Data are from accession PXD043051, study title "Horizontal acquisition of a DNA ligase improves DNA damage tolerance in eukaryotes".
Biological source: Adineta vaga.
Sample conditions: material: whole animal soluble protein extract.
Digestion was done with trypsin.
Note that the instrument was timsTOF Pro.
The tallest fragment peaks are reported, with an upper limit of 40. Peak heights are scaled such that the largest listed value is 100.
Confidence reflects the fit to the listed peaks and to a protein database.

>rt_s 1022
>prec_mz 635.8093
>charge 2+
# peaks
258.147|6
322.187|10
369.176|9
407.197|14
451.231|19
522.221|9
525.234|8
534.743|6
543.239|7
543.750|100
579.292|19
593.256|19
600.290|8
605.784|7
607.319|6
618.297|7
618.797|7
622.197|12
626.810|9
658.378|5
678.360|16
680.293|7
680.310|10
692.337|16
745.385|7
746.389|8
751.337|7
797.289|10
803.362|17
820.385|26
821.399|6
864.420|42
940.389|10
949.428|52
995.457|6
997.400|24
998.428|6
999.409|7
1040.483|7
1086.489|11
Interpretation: ALHEQVAS[Formyl]MEK
Probability: 0.90
Mass error: +1.3 ppm; Bonds covered: 9 of 10; Residues the ladder does not order: E10-K11
Assigned peaks:
258.147,y2-H2O
322.187,b3
407.197,y3
451.231,b4
522.221,y4
534.743,y9-H2O++
543.750,y9++
579.292,b5
593.256,y5
600.290,y10++
626.810,parent-H2O++
678.360,b6
692.337,y6
803.362,y7-NH3
820.385,y7
864.420,b8
949.428,y8
995.457,b9
1086.489,y9